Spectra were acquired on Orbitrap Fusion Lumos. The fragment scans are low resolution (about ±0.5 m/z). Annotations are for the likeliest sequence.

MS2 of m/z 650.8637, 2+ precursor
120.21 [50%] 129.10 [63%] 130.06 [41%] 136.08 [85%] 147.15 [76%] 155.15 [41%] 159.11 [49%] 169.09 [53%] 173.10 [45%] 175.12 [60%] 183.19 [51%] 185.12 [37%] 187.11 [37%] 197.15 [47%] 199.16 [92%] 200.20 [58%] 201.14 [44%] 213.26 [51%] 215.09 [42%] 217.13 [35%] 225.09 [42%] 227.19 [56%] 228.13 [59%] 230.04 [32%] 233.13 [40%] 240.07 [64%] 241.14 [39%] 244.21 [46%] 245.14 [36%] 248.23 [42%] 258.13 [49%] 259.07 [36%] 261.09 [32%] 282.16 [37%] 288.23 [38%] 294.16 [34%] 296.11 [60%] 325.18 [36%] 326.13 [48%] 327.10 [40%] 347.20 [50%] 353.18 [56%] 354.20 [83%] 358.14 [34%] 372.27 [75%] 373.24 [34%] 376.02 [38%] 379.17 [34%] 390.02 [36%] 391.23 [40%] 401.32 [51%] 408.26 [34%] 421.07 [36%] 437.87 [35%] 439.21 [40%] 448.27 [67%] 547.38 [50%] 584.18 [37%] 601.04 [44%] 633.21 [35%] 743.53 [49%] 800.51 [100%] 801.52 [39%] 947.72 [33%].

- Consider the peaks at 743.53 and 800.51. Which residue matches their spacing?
  A residue mass of 57.02, that of glycine (G), matches the observed gap of 56.98.

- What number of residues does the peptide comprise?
  Number of residues: 12.

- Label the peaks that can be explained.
  Imm-F	120.21
y1-H2O	129.10
y1	147.15
y2	248.23
a3	326.13
y3	347.20
b3	354.20
y7++	372.27
y4	448.27
y5	547.38
y7	743.53
y8	800.51
y8 13C	801.52
y9	947.72

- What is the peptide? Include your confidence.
  1. [Dehydrated]-EEIFGPVVTVTK | very high

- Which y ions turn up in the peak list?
  y1, y2, y3, y4, y5, y7, y8 and y9.

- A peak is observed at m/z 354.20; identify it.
  The m/z 354.20 peak is b3, meaning the first 3 residues (EEI), charge 1+.

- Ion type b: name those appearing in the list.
  b3.

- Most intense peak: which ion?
  Peak m/z 800.51 -> y8: the last 8 residues (GPVVTVTK), charge 1+.